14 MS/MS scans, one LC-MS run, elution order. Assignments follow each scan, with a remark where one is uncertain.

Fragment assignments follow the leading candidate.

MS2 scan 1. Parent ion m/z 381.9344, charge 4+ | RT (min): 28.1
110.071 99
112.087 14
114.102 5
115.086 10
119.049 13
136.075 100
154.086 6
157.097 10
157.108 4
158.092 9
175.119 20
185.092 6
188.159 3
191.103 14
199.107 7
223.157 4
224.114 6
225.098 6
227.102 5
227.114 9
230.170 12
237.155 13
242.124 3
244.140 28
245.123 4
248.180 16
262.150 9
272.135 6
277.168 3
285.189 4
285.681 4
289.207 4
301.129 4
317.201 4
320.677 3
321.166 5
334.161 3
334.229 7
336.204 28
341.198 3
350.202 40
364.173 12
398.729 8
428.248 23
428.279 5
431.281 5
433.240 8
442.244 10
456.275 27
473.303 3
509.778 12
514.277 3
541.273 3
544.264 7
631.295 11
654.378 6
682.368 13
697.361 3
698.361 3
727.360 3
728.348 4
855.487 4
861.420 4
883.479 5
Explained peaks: y1 +R 175.119 | b1 +[+229.1629]-S 317.201 | b2 +R 473.303 | b2 2+ 237.155 | b3 2+ +P 285.681 | b4 2+ +E 350.202 | b5 2+ +P 398.729 | b6 +S 883.479 | b6 2+ 442.244 | y1-H2O 157.108 | y1-NH3 158.092 | y2-H3PO4 244.140 | y3-H3PO4 2+ 191.103 | y4-H3PO4 544.264 | y5-H3PO4 631.295 | y6-H3PO4 728.348 | b2-NH3 456.275 | b3-NH3 2+ 277.168 | b4-NH3 682.368 | b4-H2O 2+ 341.198 | b6-H2O 2+ 433.240 | a1 289.207 | a6 855.487 | internal PS-CO 157.097 | internal PS 185.092 | internal PE-CO 199.107 | internal PE 227.102 | internal YH 301.129 | imm. H 110.071 | imm. R-NH3 112.087 | imm. Y 136.075 | whole tag 230.170
Rank 1: [+229.1629]-SRPEPSYHS[+79.9663]R, 0.95

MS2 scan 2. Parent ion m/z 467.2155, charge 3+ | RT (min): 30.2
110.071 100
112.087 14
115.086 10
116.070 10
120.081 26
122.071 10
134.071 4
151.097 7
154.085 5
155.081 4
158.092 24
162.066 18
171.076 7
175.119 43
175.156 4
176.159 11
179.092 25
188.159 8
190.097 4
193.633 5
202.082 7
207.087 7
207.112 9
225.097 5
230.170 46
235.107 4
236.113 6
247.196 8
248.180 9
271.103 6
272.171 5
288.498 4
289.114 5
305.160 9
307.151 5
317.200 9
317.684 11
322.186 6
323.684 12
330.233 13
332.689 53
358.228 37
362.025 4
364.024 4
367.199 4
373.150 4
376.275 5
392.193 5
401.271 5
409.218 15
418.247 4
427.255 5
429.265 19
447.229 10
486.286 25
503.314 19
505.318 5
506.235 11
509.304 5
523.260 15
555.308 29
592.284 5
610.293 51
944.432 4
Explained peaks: y1 +R 175.119 | y2 +F 322.186 | y3 +S 409.218 | y4 +N 523.260 | y5 +S 610.293 | b1 +[+229.1629]-Q 358.228 | b2 +A 429.265 | b3 +G 486.286 | y1-NH3 158.092 | y2-NH3 305.160 | y3-NH3 392.193 | y4-NH3 506.235 | y5-H2O 592.284 | y9-H3PO4 944.432 | b4-H3PO4 555.308 | a1 330.233 | a2 401.271 | internal SN 202.082 | internal HS-H2O 207.087 | internal SF-CO 207.112 | internal HS 225.097 | internal SF 235.107 | internal SNS-H2O 271.103 | internal SNS 289.114 | imm. H 110.071 | imm. R-NH3 112.087 | imm. F 120.081 | whole tag 230.170
Rank 1: [+229.1629]-QAGS[+79.9663]HSNSFR, 0.98

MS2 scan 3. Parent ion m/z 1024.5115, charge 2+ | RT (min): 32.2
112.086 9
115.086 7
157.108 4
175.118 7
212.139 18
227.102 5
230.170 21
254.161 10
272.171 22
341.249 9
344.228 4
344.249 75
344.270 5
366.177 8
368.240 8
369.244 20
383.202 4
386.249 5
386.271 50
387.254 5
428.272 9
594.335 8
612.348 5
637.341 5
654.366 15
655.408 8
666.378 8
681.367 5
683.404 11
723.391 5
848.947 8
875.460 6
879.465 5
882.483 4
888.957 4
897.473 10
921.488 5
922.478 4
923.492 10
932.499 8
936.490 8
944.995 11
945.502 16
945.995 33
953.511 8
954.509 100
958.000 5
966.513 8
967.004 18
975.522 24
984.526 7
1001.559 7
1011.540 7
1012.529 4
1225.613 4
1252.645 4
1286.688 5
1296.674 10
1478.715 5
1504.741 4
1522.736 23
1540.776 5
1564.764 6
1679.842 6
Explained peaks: y1 +R 175.118 | y2 +P 272.171 | y3 +R 428.272 | y5 +PE 654.366 | b1 +[+229.1629]-R 386.271 | b4 +PAE 683.404 | y1-H2O 157.108 | y2-H2O 254.161 | y5-NH3 637.341 | y6-H3PO4 723.391 | y8-H3PO4 921.488 | y15-H3PO4 1564.764 | b4-NH3 666.378 | b8-H2O 1011.540 | b8-NH3 1012.529 | b11-H3PO4 1296.674 | a4 655.408 | precursor-H3PO4 2+ 975.522 | internal PER 383.202 | imm. R-NH3 112.086 | whole tag 230.170
Rank 1: [+229.1629]-RPAEATSSPTS[+79.9663]PERPR, 0.60; alternatively [+229.1629]-RPAEATSS[+79.9663]PTSPERPR, 0.30
Same sequence; the site is what is uncertain.

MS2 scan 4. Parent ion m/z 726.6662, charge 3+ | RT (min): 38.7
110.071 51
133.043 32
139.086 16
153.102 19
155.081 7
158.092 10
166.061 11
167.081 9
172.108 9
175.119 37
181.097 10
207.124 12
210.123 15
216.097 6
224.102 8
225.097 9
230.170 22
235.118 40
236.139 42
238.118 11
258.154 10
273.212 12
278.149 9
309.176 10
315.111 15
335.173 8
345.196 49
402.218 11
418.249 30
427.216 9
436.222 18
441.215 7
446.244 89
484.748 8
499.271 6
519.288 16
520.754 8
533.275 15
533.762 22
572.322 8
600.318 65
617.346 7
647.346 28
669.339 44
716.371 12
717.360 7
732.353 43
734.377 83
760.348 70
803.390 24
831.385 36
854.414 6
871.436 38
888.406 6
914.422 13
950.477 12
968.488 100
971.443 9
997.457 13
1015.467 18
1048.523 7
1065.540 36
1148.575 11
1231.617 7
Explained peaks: y1 +R 175.119 | y5 519.288 | y6 +Q 647.346 | y7 +S 734.377 | y8 +H 871.436 | y8 2+ 436.222 | y9 +P 968.488 | y9 2+ 484.748 | y10 +P 1065.540 | y10 2+ 533.275 | b1 +[+229.1629]-D 345.196 | b2 +T 446.244 | b4 +PG 600.318 | b5 +C[+57.0215] 760.348 | b6 +A 831.385 | y1-NH3 158.092 | y3-H2O 2+ 172.108 | y7-H2O 716.371 | y8-NH3 854.414 | y8-H2O 2+ 427.216 | y9-H2O 950.477 | y10-NH3 1048.523 | y11-H3PO4 1148.575 | b7-H2O 914.422 | b8-H3PO4 1015.467 | a2 418.249 | a4 572.322 | a5 732.353 | a6 803.390 | internal PG 155.081 | internal PH-CO 207.124 | internal SQ 216.097 | internal HS 225.097 | internal PH 235.118 | internal PGC[+57.0215] 315.111 | imm. H 110.071 | imm. C(cam) 133.043 | whole tag 230.170
Rank 1: [+229.1629]-DTPGC[+57.0215]ATT[+79.9663]PPHSQASSVR, 0.90; alternatively [+229.1629]-DTPGC[+57.0215]AT[+79.9663]TPPHSQASSVR, 0.10
Same sequence; the site is what is uncertain.

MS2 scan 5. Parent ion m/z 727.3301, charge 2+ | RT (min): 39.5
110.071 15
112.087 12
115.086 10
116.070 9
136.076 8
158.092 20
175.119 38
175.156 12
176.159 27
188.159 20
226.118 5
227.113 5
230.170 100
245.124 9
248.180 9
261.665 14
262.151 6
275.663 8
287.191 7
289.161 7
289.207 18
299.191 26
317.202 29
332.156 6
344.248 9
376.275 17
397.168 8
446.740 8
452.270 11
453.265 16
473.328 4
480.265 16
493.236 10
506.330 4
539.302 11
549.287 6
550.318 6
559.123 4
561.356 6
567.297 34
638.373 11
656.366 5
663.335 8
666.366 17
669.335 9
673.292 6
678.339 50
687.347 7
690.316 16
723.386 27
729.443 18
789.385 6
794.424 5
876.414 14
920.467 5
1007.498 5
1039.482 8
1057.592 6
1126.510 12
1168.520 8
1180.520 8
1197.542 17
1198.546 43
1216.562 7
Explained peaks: y1 +R 175.119 | y2 +S 262.151 | y5 +GSS 493.236 | b1 +[+229.1629]-S 317.202 | b2 +Y 480.265 | b3 +S 567.297 | b4 +V 666.366 | b5 +G 723.386 | b6 +A 794.424 | y1-NH3 158.092 | y2-NH3 245.124 | y3-NH3 332.156 | y8-H3PO4 690.316 | y9-H3PO4 789.385 | y10-H3PO4 876.414 | y11-H3PO4 1039.482 | b3-H2O 549.287 | b8-H3PO4 920.467 | b9-H3PO4 1007.498 | a1 289.207 | a2 452.270 | a3 539.302 | a4 638.373 | precursor-H3PO4 2+ 678.339 | imm. R-NH3 112.087 | imm. Y 136.076 | whole tag 230.170
Rank 1: [+229.1629]-SYSVGAS[+79.9663]GSSSR, 0.95

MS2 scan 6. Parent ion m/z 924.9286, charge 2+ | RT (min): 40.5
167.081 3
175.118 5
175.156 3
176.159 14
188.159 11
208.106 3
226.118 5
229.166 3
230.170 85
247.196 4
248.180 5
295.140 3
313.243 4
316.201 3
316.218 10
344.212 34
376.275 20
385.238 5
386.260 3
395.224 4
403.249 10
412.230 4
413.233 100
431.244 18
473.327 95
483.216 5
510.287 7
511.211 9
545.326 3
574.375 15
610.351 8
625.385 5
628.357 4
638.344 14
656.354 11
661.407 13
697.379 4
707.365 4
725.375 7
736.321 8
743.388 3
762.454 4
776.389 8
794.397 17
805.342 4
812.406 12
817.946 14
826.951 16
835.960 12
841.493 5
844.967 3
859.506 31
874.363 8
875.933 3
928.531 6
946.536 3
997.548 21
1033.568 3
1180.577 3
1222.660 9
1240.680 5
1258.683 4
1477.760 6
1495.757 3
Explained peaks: y1 +K[+229.1629] 376.275 | y2 +P 473.327 | y3 +T 574.375 | y4 +S 661.407 | y5 +T 762.454 | y6 +P 859.506 | b1 +[+229.1629]-N 344.212 | b2 +S[+79.9663] 511.211 | b4 +PQ 736.321 | y6-H2O 841.493 | y7-H3PO4 928.531 | y10-H3PO4 1240.680 | b2-H3PO4 413.233 | b3-H3PO4 510.287 | b4-H3PO4 638.344 | b5-H3PO4 725.375 | b5-H2O 805.342 | a1 316.218 | a2 483.216 | precursor-H3PO4 2+ 875.933 | internal PQ 226.118 | whole tag 230.170
Rank 1: [+229.1629]-NS[+79.9663]PQSS[+79.9663]PTSTPK[+229.1629], 0.90; alternatively [+229.1629]-NS[+79.9663]PQS[+79.9663]SPTSTPK[+229.1629], 0.05
Same sequence; the site is what is uncertain.

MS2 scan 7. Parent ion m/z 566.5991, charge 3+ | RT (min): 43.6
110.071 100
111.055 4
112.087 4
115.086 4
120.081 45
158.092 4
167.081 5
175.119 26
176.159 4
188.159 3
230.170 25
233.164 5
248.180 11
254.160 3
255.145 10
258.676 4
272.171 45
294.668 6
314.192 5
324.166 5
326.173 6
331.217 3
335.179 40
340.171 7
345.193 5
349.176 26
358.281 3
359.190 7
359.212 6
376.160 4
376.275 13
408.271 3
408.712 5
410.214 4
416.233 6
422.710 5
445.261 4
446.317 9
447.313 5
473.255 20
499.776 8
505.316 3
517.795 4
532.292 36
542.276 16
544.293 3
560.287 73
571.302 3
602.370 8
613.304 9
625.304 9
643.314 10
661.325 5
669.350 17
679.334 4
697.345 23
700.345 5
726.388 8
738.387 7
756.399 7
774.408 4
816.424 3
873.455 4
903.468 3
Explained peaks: y1 +R 175.119 | y2 +P 272.171 | b1 +[+229.1629]-E 359.212 | b2 +G 416.233 | b3 +G 473.255 | b4 +S 560.287 | b5 +H 697.345 | b5 2+ 349.176 | b6 2+ +F 422.710 | y1-NH3 158.092 | y2-H2O 254.160 | y2-NH3 255.145 | y6-H3PO4 643.314 | y7-H3PO4 756.399 | y8-H3PO4 903.468 | b4-H2O 542.276 | b5-H2O 679.334 | b5-H2O 2+ 340.171 | a1 331.217 | a3 445.261 | a4 532.292 | a5 669.350 | imm. H 110.071 | imm. R-NH3 112.087 | imm. F 120.081 | whole tag 230.170
Rank 1: [+229.1629]-EGGSHFINTSS[+79.9663]PR, 0.85; alternatively [+229.1629]-EGGSHFINT[+79.9663]SSPR, 0.05; alternatively [+229.1629]-EGGSHFINTS[+79.9663]SPR, 0.05
Same sequence; the site is what is uncertain.

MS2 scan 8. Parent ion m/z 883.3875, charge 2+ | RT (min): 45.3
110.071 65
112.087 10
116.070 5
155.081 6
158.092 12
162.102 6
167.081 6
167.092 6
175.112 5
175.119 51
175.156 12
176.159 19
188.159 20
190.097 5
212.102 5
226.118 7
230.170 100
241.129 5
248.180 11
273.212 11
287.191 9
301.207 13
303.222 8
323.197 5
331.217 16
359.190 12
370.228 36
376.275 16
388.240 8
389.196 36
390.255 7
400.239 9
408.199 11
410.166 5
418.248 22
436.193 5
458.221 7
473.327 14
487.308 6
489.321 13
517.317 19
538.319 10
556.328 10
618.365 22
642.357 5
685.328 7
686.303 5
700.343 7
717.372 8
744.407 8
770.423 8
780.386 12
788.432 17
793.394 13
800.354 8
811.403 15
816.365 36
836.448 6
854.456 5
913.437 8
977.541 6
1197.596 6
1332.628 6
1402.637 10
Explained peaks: y1 +R 175.119 | b1 +[+229.1629]-T 331.217 | b2 +S 418.248 | b3 +V 517.317 | b4 +T 618.365 | y1-NH3 158.092 | y3-CH4SO 389.196 | y7-CH4SO 816.365 | b2-H2O 400.239 | b6-H3PO4 788.432 | a1 303.222 | a2 390.255 | a3 489.321 | imm. R-NH3 112.087 | whole tag 230.170
Rank 1: [+229.1629]-TSVTTS[+79.9663]PQSDMM[+15.9949]R, 0.40; alternatively [+229.1629]-TSVTTS[+79.9663]PQSDM[+15.9949]MR, 0.40; alternatively [+229.1629]-TSVTT[+79.9663]SPQSDM[+15.9949]MR, 0.10; alternatively [+229.1629]-TSVTTSPQS[+79.9663]DM[+15.9949]MR, 0.05
Same sequence; the site is what is uncertain.

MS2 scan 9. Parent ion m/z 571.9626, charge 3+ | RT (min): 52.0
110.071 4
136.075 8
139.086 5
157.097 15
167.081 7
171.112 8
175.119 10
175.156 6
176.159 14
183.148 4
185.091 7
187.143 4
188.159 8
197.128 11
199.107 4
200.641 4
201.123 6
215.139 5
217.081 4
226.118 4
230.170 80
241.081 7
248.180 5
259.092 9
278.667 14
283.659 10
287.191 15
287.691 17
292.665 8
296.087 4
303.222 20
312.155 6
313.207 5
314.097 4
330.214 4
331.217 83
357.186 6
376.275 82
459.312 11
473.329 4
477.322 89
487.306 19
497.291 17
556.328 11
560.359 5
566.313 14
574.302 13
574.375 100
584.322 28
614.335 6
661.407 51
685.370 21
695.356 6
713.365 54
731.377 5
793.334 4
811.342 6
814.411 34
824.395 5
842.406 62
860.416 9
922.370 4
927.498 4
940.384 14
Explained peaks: y1 +K[+229.1629] 376.275 | y2 +T 477.322 | y3 +P 574.375 | y3 2+ 287.691 | y4 +S 661.407 | b1 +[+229.1629]-T 331.217 | b5 811.342 | b6 +E 940.384 | y2-H2O 459.312 | b3-H3PO4 497.291 | b4-H3PO4 584.322 | b5-H3PO4 713.365 | b5-H2O 793.334 | b6-H3PO4 842.406 | b6-H2O 922.370 | a1 303.222 | internal SP-CO 157.097 | internal SP-H2O 167.081 | internal PT-CO 171.112 | internal SP 185.091 | internal PT 199.107 | internal IS 201.123 | internal SE 217.081 | internal EE-H2O 241.081 | internal EE 259.092 | whole tag 230.170
Rank 1: [+229.1629]-TPS[+79.9663]SEEISPTK[+229.1629], 0.80; alternatively [+229.1629]-TPSS[+79.9663]EEISPTK[+229.1629], 0.15
Same sequence; the site is what is uncertain.

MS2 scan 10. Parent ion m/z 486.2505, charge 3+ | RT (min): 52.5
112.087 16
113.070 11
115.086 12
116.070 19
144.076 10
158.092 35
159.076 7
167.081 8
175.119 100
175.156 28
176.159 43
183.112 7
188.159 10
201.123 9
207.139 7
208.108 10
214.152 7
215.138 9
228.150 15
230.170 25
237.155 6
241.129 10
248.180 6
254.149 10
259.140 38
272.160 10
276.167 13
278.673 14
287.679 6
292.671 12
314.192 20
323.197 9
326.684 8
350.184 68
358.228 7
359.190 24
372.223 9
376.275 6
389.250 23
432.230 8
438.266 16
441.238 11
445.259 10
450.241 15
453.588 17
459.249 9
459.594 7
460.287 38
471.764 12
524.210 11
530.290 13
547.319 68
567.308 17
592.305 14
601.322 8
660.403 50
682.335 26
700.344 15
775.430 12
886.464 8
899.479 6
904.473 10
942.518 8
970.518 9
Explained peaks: y1 +R 175.119 | y2 +T 276.167 | y3 +L 389.250 | y4 +A 460.287 | y5 +S 547.319 | y6 +L 660.403 | y7 +D 775.430 | y8 +E 904.473 | y1-NH3 158.092 | y2-NH3 259.140 | y3-NH3 372.223 | y5-NH3 530.290 | y8-H2O 886.464 | b2-H3PO4 2+ 228.150 | b3-H3PO4 2+ 292.671 | b4-H3PO4 2+ 350.184 | b6-H3PO4 899.479 | b6-H3PO4 2+ 450.241 | b7-H3PO4 970.518 | precursor-H3PO4 3+ 453.588 | internal SA 159.076 | internal LS-H2O 183.112 | internal LS 201.123 | internal LT 215.138 | internal LSA-H2O 254.149 | internal LSA 272.160 | imm. R-NH3 112.087 | whole tag 230.170
Rank 1: [+229.1629]-S[+79.9663]REDLSALTR, 0.98

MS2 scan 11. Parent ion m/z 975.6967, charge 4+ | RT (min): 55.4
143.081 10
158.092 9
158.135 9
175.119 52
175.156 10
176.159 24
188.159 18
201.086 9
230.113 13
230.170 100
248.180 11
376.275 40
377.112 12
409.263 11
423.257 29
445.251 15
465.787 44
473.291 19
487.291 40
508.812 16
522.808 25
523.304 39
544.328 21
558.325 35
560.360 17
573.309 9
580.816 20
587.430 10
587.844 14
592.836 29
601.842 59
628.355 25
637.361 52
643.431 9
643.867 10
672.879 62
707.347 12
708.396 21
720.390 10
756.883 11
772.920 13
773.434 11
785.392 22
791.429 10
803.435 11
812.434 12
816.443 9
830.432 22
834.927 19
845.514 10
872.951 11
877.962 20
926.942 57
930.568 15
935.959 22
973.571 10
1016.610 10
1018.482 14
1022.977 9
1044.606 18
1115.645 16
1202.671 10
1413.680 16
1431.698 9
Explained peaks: y1 +R 175.119 | y4 +QAA 445.251 | y6 +GA 573.309 | y7 +K[+229.1629] 930.568 | y7 2+ 465.787 | y8 2+ +D 523.304 | y9 2+ +D 580.816 | b1 +[+229.1629]-K[+229.1629] 587.430 | b3 +EE 845.514 | b3 2+ 423.257 | b4 +Q 973.571 | b4 2+ 487.291 | b5 +A 1044.606 | b5 2+ 522.808 | b6 +A 1115.645 | b6 2+ 558.325 | b7 +S 1202.671 | b7 2+ 601.842 | b8 2+ +A 637.361 | b9 2+ +A 672.879 | b10 2+ +A 708.396 | b11 2+ +E 772.920 | b12 2+ +D 830.432 | b15 2+ +TC[+57.0215]D 1018.482 | y1-NH3 158.092 | b7-H2O 2+ 592.836 | b8-H2O 2+ 628.355 | a5 1016.610 | internal AA 143.081 | internal AE 201.086 | internal AAS 230.113 | internal DTC[+57.0215] 377.112 | internal DK[+229.1629] 473.291 | whole tag 230.170
Rank 1: [+229.1629]-K[+229.1629]EEQAASAAAEDTC[+57.0215]DVGVS[+79.9663]S[+79.9663]DDDK[+229.1629]GAQAAR, 0.55; alternatively [+229.1629]-K[+229.1629]EEQAASAAAEDT[+79.9663]C[+57.0215]DVGVSS[+79.9663]DDDK[+229.1629]GAQAAR, 0.20; alternatively [+229.1629]-K[+229.1629]EEQAASAAAEDT[+79.9663]C[+57.0215]DVGVS[+79.9663]SDDDK[+229.1629]GAQAAR, 0.20
Same sequence; the site is what is uncertain.

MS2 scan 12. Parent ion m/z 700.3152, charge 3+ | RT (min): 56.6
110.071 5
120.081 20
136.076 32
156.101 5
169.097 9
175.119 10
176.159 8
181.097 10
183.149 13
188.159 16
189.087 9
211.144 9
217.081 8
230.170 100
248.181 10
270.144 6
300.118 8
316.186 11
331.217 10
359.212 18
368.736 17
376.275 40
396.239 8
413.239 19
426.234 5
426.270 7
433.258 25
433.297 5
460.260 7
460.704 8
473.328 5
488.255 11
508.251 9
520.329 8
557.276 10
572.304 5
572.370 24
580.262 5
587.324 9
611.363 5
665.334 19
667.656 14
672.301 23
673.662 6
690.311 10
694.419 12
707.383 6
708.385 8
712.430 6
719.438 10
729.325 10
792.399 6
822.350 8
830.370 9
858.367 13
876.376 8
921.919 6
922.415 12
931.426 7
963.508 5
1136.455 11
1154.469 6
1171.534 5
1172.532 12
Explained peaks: y1 +K[+229.1629] 376.275 | y4 2+ +FGR 368.736 | y5 2+ +E 433.258 | y7 2+ +YD 572.304 | y9 2+ +GE 665.334 | b1 +[+229.1629]-E 359.212 | b2 +E 488.255 | y3-NH3 572.370 | y4-NH3 719.438 | y6-NH3 963.508 | b3-H3PO4 557.276 | b4-H3PO4 672.301 | b5-H3PO4 729.325 | b6-H3PO4 858.367 | b8-H3PO4 1136.455 | a1 331.217 | a2 460.260 | precursor-H3PO4 3+ 667.656 | imm. F 120.081 | imm. Y 136.076 | whole tag 230.170
Rank 1: [+229.1629]-EES[+79.9663]DGEYDEFGRK[+229.1629], 0.99

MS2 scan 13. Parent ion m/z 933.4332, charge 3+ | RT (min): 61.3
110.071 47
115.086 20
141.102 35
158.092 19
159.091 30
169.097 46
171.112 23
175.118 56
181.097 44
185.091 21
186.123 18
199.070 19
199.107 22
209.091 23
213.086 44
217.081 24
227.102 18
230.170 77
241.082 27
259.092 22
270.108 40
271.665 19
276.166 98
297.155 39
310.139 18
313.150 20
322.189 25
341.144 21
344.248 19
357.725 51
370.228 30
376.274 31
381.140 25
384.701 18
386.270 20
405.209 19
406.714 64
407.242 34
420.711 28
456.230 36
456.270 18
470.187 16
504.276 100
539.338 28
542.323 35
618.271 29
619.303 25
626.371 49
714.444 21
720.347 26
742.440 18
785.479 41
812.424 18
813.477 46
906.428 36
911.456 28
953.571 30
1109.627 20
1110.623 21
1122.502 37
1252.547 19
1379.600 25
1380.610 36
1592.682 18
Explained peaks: y1 +R 175.118 | y2 +T 276.166 | y3 +E 405.209 | y4 +V 504.276 | y5 +D 619.303 | y6 +T 720.347 | y7 +W 906.428 | y9 +SE 1122.502 | y12 +GAE 1379.600 | b1 +[+229.1629]-R 386.270 | b5 2+ 420.711 | b6 +A 911.456 | b6 2+ 456.230 | y1-NH3 158.092 | b2-NH3 456.270 | b3-H3PO4 542.323 | b3-H3PO4 2+ 271.665 | b4-H3PO4 2+ 322.189 | b5-H3PO4 742.440 | b6-H3PO4 813.477 | b6-H3PO4 2+ 407.242 | b9-H3PO4 1109.627 | internal PDG 270.108 | internal PAQ 297.155 | internal QPD 341.144 | internal PDGAE 470.187 | imm. W 159.091 | whole tag 230.170 | b9-H3PO4 iso1 1110.623 | y12 iso1 1380.610
Rank 1: [+229.1629]-RSS[+79.9663]TVAPAQPDGAESEWTDVETR, 0.70; alternatively [+229.1629]-RS[+79.9663]STVAPAQPDGAESEWTDVETR, 0.25
Same sequence; the site is what is uncertain.

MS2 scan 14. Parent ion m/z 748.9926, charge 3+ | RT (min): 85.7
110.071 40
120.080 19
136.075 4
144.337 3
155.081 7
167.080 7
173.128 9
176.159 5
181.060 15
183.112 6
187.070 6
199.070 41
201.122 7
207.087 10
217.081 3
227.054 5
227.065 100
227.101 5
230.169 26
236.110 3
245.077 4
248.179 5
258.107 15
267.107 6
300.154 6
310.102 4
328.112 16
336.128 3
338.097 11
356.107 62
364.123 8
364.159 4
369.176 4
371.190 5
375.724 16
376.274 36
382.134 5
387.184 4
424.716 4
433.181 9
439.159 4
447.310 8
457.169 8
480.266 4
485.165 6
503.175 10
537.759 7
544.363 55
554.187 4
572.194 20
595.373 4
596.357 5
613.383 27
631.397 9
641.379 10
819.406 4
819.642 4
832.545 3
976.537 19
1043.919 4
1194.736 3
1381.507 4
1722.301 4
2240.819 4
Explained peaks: y1 +K[+229.1629] 376.274 | y2 +A 447.310 | y3 +P 544.363 | y5 2+ +HS[+79.9663] 424.716 | y7 2+ +PE 537.759 | y4-H3PO4 613.383 | y5-H3PO4 2+ 375.724 | y7-H3PO4 976.537 | b2-H3PO4 227.065 | b3-H3PO4 356.107 | b4-H3PO4 503.175 | internal SL-CO 173.128 | internal SL-H2O 183.112 | internal AD 187.070 | internal SL 201.122 | internal DE-CO 217.081 | internal PE 227.101 | internal DE 245.077 | internal ADA 258.107 | internal EH 267.107 | internal LAD 300.154 | internal PEH 364.159 | internal LADA 371.190 | internal SLAD 387.184 | imm. H 110.071 | imm. F 120.080 | whole tag 230.169
Rank 1: [+42.0106]-S[+79.9663]DEFSLADALPEHS[+79.9663]PAK[+229.1629], 0.95; alternatively [+42.0106]-SDEFS[+79.9663]LADALPEHS[+79.9663]PAK[+229.1629], 0.05
Same sequence; the site is what is uncertain.

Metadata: Sample: Homo sapiens. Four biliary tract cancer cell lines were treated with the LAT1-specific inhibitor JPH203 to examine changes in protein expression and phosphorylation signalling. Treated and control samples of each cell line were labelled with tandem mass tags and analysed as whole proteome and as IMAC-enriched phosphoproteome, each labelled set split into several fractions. Recorded for this sample: strain: KKU-100; material: biliary tract cancer cells; extract: IMAC phosphopeptide enrichment. The proteins underwent trypsin digestion. Instrument for these spectra: Q Exactive.